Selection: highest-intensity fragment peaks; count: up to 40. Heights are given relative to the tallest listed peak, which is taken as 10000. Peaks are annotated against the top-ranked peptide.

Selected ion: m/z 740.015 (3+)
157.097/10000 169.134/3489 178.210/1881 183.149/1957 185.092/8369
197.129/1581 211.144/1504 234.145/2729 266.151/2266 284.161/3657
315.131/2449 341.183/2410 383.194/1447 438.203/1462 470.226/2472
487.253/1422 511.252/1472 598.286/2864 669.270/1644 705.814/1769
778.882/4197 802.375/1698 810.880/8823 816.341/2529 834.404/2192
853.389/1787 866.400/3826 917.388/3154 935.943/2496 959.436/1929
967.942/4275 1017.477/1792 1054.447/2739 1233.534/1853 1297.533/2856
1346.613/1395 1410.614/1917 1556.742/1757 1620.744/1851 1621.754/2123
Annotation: [(234.15, "y2"), (438.20, "y4"), (669.27, "y6"), (816.34, "y7"), (917.39, "y8"), (1054.45, "y9"), (1297.53, "y11"), (1410.61, "y12"), (705.81, "y12²⁺"), (1620.74, "y14"), (810.88, "y14²⁺"), (967.94, "y17²⁺"), (1017.48, "y18²⁺"), (185.09, "b2"), (284.16, "b3"), (341.18, "b4"), (470.23, "b5"), (598.29, "b6"), (853.39, "y8-CH4SO"), (1233.53, "y11-CH4SO"), (1346.61, "y12-CH4SO"), (778.88, "y14-CH4SO²⁺"), (802.38, "y14-NH3²⁺"), (866.40, "y15-NH3²⁺"), (935.94, "y17-CH4SO²⁺"), (959.44, "y17-NH3²⁺"), (266.15, "b3-H2O"), (157.10, "a2"), (169.13, "int PV-CO"), (183.15, "int PI-CO"), (197.13, "int PV"), (211.14, "int PI"), (315.13, "int GEQ"), (383.19, "int PVGE"), (511.25, "int PVGEQ"), (1621.75, "y14 M+1")]
Peptide candidates:
#1 SPVGEQPILNEHTFC(cam)AGM(ox)SK - near certain
Modifications: carbamidomethylation on C15 and oxidation on M18; Theoretical neutral mass: 2217.0194 Da; Share of listed intensity explained: 94%; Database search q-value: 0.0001; Observed mass: 2217.023 Da

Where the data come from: The sample derives from Macaca mulatta. Experimental condition: material: depleted plasma; health: cortical injury of primary motor cortex; time: 14 days after injury (before second infusion). Peptides were generated by digestion with trypsin. Tandem mass spectra were obtained on Orbitrap Fusion Lumos by means of HCD fragmentation.